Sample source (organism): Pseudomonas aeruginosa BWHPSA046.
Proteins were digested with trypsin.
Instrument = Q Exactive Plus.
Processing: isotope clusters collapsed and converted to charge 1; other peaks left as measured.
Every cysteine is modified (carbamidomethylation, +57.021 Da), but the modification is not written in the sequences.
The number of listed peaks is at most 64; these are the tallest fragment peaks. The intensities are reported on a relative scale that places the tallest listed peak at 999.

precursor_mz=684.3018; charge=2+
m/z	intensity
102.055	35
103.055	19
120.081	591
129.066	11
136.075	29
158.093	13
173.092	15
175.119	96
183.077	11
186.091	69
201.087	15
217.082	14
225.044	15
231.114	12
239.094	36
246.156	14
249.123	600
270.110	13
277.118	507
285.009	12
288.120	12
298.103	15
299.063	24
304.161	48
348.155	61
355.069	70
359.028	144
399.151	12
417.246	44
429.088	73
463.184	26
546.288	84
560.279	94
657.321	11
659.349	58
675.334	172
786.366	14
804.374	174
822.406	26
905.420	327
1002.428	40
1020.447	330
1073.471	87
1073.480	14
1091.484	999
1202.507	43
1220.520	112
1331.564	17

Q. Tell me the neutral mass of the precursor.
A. With 1.00728 as the proton mass, (m/z − 1.00728) × 2 = 1366.589 Da.

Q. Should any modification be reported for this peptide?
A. No modifications to list.

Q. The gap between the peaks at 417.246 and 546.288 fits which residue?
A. Observed 129.042, residue mass 129.043, matched to glutamate (E).

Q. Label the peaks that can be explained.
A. 175.12 (y1 +R) | 304.16 (y2 +E) | 417.25 (y3 +L) | 546.29 (y4 +E) | 675.33 (y5 +E) | 804.37 (y6 +E) | 905.42 (y7 +T) | 1020.45 (y8 +D) | 1091.48 (y9 +A) | 1220.52 (y10 +E) | 277.12 (b2 +FE) | 348.16 (b3 +A) | 463.18 (b4 +D) | 158.09 (y1-NH3) | 657.32 (y5-H2O) | 786.37 (y6-H2O) | 1002.43 (y8-H2O) | 1073.47 (y9-H2O) | 1202.51 (y10-H2O) | 249.12 (a2) | 173.09 (internal EA-CO) | 183.08 (internal EA-H2O) | 201.09 (internal EA) | 217.08 (internal DT) | 270.11 (internal ADT-H2O) | 288.12 (internal ADT) | 102.06 (Imm-E) | 120.08 (Imm-F)

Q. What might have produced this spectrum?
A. FEADTEEELER
Estimated confidence: 99%

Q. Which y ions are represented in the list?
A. y1, y2, y3, y4, y5, y6, y7, y8, y9 and y10.

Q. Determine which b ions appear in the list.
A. b2, b3 and b4.